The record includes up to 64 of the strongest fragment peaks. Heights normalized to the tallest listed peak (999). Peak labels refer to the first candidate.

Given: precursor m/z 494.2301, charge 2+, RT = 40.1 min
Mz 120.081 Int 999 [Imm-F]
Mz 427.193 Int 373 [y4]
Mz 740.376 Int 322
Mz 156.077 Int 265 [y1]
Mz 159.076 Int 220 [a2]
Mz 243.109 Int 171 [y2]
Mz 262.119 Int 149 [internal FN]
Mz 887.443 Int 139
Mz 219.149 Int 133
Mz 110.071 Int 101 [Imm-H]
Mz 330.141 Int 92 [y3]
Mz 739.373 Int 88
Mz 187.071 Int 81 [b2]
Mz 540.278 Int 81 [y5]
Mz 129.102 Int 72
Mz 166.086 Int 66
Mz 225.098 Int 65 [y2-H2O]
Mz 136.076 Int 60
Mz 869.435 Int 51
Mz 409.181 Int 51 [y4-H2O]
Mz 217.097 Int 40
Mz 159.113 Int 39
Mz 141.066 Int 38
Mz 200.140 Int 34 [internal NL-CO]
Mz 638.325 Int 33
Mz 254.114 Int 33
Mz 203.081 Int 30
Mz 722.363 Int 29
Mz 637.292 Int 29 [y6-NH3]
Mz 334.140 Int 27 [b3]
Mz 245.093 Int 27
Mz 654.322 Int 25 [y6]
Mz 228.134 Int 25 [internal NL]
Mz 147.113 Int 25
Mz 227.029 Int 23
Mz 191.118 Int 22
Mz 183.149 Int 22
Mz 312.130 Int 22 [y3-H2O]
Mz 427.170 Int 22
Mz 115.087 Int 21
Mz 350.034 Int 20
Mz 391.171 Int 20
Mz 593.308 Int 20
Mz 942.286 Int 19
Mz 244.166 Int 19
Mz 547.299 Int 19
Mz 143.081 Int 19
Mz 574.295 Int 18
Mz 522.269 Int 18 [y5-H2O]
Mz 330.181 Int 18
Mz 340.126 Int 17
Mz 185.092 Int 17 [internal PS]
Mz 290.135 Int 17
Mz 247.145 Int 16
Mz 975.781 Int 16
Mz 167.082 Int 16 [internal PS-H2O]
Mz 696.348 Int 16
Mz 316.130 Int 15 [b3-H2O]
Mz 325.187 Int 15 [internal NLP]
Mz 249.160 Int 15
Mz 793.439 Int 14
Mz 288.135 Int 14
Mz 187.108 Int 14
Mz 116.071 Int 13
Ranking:
1) DAFNLPSSH (99%)
Calculated monoisotopic mass: 986.4458 Da
Mass error: -0.1 ppm
Matched intensity: 64%
Neutral mass: 986.446 Da
Order not fixed by the main ion series: D1-A2

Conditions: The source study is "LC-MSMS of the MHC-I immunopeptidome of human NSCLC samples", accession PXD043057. Sample from Homo sapiens. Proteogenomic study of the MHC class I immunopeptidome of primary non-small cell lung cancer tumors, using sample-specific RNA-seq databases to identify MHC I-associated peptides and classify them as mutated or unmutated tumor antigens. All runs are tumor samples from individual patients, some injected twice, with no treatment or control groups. Conditions of this sample: material: lung tumor tissue; clinical group: non-small cell lung carcinoma; extract: MHC class I immunoprecipitation (W6/32), eluted peptides. No protease was used to prepare these peptides. What were the spectra measured on? orbitrap.